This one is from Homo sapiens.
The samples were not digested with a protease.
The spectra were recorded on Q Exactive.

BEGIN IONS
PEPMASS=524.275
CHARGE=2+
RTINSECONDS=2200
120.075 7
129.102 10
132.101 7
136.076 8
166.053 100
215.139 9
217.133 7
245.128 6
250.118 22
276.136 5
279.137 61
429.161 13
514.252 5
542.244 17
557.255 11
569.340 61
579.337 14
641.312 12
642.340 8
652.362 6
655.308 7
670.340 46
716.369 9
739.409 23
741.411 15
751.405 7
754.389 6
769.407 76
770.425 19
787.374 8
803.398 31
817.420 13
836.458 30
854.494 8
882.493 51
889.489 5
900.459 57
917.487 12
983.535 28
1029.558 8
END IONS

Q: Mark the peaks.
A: 166.053 (y1 +M(ox)) | 279.137 (y2 +L) | 557.255 (b5) | 670.340 (b6 +I) | 769.407 (b7 +V) | 882.493 (b8 +L) | 215.139 (y2-CH4SO) | 751.405 (b7-H2O) | 642.340 (a6) | 741.411 (a7) | 854.494 (a8) | 429.161 (internal PTDD) | 542.244 (internal PTDDI) | 641.312 (internal PTDDIV)

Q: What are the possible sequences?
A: KPTDDIVLM(ox) - secure, 99%